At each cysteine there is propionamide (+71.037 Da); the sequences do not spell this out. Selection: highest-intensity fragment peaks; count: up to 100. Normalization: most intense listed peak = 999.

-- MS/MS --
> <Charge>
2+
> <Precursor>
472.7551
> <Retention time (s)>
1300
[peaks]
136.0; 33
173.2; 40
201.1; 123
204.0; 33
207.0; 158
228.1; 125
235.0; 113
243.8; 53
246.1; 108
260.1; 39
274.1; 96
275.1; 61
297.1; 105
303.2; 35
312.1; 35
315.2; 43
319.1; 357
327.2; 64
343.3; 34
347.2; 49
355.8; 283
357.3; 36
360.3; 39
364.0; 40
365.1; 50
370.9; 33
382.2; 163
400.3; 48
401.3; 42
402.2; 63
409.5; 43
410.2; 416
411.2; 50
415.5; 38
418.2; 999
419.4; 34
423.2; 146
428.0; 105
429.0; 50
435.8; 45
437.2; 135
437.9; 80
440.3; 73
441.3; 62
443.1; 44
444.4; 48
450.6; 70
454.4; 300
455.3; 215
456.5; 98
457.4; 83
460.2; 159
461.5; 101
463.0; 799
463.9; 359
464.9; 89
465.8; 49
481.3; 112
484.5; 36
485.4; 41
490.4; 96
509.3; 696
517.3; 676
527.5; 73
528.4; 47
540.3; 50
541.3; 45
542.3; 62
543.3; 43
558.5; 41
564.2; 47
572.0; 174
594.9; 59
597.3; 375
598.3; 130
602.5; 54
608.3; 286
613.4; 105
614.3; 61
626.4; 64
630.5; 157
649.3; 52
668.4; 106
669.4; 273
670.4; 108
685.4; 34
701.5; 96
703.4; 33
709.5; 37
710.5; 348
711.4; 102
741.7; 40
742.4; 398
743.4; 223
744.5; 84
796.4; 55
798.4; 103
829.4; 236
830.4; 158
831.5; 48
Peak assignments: 319.1 y3 +N[Deamidated]GK, 418.2 y4 +V, 517.3 y5 +V, 630.5 y6 +L, 701.5 y7 +A, 315.2 b3 +ENA, 626.4 b6 +LVV, 798.4 b8 +N[Deamidated]G, 613.4 y6-NH3, 297.1 b3-H2O, 410.2 b4-H2O, 509.3 b5-H2O, 608.3 b6-H2O, 419.4 y4 iso1
Matches:
- ENALVVN[Deamidated]GK (0.98)
Molecular formula: C40H69N11O15; Precursor mass error: -1.9 ppm; Bonds covered: 6 of 8; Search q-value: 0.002; Precursor neutral mass: 943.496 Da; Residues the ladder does not order: E1-N2, N7-G8

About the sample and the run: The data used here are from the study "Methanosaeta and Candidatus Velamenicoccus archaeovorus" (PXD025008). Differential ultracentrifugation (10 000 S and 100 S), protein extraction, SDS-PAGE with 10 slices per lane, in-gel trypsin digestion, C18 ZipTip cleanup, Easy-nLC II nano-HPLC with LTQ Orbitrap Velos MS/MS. Conditions of this sample: run type: fraction series; organism: Methanosaeta and Candidatus Velamenicoccus archaeovorus (enrichment culture); material: cells; medium: methanogenic medium with limonene as carbon source; extract: 10 000 S pellet (10kS cells); fraction: gel slice 02. The proteins had been digested by trypsin. The mass spectrometer used was LTQ Orbitrap Velos, with CID as the fragmentation method. Expect fragment mass errors of up to 0.5 m/z.